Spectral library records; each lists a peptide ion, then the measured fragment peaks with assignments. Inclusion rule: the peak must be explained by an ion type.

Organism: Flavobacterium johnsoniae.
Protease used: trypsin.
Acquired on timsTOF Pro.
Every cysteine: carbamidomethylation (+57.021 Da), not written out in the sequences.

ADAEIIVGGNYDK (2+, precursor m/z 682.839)
229.0907 [100] GGN internal
258.1037 [150] b3
387.1508 [139] b4
500.2335 [591] b5
539.2416 [93] y4
580.8001 [71] y11-H2O++
596.2637 [109] y5
613.3134 [240] b6
653.2883 [889] y6
712.3849 [121] b7
752.3569 [1000] y7
769.4039 [88] b8
865.4445 [755] y8
978.5220 [318] y9
ID confidence: firm, 99%

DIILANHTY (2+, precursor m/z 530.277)
229.1204 [197] b2
323.1473 [247] ANH internal
342.1995 [255] b3
420.1912 [146] y3
517.1995 [114] y4-NH3
587.2565 [306] y5-H2O
605.2671 [745] y5
718.3520 [1000] y6
813.4194 [457] y7-H2O
831.4311 [680] y7
ID confidence: firm, 98%